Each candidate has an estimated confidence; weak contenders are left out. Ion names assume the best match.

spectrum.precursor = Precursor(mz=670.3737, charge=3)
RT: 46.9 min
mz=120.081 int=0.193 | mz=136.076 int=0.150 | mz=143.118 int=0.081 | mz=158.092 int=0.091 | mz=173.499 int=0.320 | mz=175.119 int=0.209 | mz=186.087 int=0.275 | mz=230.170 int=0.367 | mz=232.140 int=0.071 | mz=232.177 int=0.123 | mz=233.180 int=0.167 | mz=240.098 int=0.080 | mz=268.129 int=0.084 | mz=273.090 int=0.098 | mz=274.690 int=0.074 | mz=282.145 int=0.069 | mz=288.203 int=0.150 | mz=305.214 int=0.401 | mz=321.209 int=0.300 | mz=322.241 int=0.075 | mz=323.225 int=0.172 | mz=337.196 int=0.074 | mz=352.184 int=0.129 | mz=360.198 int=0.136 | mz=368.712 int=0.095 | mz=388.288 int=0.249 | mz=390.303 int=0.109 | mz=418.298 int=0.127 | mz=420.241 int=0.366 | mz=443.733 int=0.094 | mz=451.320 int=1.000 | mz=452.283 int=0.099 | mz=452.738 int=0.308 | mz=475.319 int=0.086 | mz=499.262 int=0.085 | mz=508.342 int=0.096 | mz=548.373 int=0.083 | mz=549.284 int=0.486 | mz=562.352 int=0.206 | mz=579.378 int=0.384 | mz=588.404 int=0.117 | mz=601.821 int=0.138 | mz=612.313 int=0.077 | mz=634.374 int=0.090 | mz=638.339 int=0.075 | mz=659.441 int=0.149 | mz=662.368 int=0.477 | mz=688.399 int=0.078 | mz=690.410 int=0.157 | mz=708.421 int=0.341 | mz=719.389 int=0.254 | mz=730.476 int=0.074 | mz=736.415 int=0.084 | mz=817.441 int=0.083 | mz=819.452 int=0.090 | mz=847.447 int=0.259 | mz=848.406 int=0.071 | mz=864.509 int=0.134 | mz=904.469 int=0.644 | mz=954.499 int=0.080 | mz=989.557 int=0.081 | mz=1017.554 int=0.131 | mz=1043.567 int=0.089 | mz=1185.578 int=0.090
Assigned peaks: 451.32 -> y1; 579.38 -> y2; 708.42 -> y3; 864.51 -> y5; 420.24 -> b1; 549.28 -> b2; 662.37 -> b3; 719.39 -> b4; 847.45 -> b5; 904.47 -> b6; 1017.55 -> b7; 562.35 -> y2-NH3; 690.41 -> y3-H2O; 634.37 -> a3; 819.45 -> a5; 989.56 -> a7; 158.09 -> int GQ-CO; 186.09 -> int GQ; 305.21 -> tag ion
Assignment: [TMTpro]-DELGQGLQGVEQK[TMTpro]
Estimated confidence: firm, 99%
Mods: a TMTpro tag on the N-terminus and a TMTpro tag on K13
Formula: C74[13C]14H147N19[15N]4O29
Backbone bonds with an ion: 11 of 12
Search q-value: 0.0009
Source protein: Cytoskeleton-associated protein 4 (Ckap4, D3ZH41)
Measured neutral mass: 2008.099 Da

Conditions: The sample is from Rattus norvegicus. Sample conditions: material: whole brain. The peptides come from proteins digested with trypsin. Acquisition details: instrument Orbitrap Fusion, fragmentation HCD.